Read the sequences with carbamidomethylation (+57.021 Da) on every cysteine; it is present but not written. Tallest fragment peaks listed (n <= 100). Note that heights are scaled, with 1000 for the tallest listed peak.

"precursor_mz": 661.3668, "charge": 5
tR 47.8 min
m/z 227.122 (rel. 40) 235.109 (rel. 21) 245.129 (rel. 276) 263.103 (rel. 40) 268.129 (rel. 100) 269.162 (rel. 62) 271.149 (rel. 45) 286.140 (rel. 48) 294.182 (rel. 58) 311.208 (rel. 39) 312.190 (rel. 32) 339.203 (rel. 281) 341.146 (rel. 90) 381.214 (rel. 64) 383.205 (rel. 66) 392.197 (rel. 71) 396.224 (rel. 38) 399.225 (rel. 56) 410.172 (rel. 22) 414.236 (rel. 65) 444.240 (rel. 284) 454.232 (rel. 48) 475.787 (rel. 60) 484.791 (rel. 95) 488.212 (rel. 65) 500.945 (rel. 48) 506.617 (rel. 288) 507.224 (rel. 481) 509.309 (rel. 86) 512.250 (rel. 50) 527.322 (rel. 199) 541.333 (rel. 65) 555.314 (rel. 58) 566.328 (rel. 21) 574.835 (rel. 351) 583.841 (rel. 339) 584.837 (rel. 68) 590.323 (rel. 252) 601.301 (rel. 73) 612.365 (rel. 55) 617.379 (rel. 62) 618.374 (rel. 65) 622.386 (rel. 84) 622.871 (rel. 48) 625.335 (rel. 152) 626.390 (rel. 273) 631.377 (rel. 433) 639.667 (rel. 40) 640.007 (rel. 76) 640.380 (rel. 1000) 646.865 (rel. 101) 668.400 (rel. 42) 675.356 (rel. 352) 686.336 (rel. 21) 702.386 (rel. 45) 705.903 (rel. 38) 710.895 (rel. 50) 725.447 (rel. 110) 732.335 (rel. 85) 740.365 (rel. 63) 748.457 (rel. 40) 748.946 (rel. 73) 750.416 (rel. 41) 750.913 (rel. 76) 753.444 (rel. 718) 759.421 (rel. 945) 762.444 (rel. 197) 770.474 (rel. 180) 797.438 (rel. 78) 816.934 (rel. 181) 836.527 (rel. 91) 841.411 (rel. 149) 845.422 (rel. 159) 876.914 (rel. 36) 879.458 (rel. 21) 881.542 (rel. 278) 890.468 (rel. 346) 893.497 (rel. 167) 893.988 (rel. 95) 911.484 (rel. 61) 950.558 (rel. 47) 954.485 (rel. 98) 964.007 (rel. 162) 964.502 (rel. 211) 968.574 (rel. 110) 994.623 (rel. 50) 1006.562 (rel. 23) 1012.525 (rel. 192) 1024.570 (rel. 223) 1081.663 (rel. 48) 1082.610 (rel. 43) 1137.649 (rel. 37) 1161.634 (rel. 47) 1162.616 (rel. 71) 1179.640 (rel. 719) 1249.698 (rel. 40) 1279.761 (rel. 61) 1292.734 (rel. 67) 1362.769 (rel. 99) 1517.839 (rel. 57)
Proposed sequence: GRVMPVLKSPTIPFFDPQIPKLTDLENLH - very high, 99%
Mods: none; Theoretical neutral mass: 3301.7897 Da; Intensity explained: 80%; Protein match: Beta-casein (CSN2, P05814); Position in protein: 112-140; Taxon: Homo sapiens; Order taken from the database: R2-M4, V6-L7, P10-T11, P20-K21, L28-H29
Fragment annotation:
235.109: FD-CO internal
245.129: PF internal
263.103: FD internal
268.129: SPT-H2O internal
269.162: y(2)
271.149: b(5)++
286.140: SPT internal
294.182: PTI-H2O internal
312.190: PTI internal
339.203: PQI internal
341.146: DPQ internal
383.205: y(3)
392.197: PFF internal
399.225: SPTI internal
410.172: FFD internal
414.236: KSPT internal
444.240: b(4)
454.232: DPQI internal
475.787: b(9)-H2O++
484.791: b(9)++
488.212: FDPQ internal
506.617: y(13)+++
507.224: PFFD internal
512.250: y(4)
555.314: PKLTD internal
574.835: b(11)-H2O++
583.841: b(11)++
590.323: y(10)++
625.335: y(5)
631.377: b(12)-H2O++
640.380: b(12)++
646.865: y(11)++
668.400: PKLTDL internal
675.356: y(17)+++
702.386: y(12)-NH3++
710.895: y(12)++
725.447: a(7)
732.335: PFFDPQ internal
740.365: y(6)
750.416: y(13)-H2O++
750.913: y(13)-NH3++
753.444: b(7)
759.421: y(13)++
762.444: b(14)++
816.934: y(14)++
841.411: y(7)
881.542: b(8)
890.468: y(15)++
893.497: b(16)++
950.558: b(9)-H2O
954.485: y(8)
964.007: y(16)++
964.502: y(16)++ isotope
968.574: b(9)
1012.525: y(17)++
1082.610: y(28)+++
1161.634: y(10)-H2O
1162.616: y(10)-NH3
1179.640: y(10)
1279.761: b(12)
1292.734: y(11)
1517.839: y(13)

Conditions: The sample originates from Homo sapiens. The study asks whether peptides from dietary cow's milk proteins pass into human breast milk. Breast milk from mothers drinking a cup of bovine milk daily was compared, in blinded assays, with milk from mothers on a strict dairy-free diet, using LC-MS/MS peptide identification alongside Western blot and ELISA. Breast milk peptide extracts analysed by HPLC-high resolution MS/MS on a Q Exactive instrument; peptides matched to bovine milk proteins. Recorded for this sample: material: breast milk. Precursors were fragmented using HCD.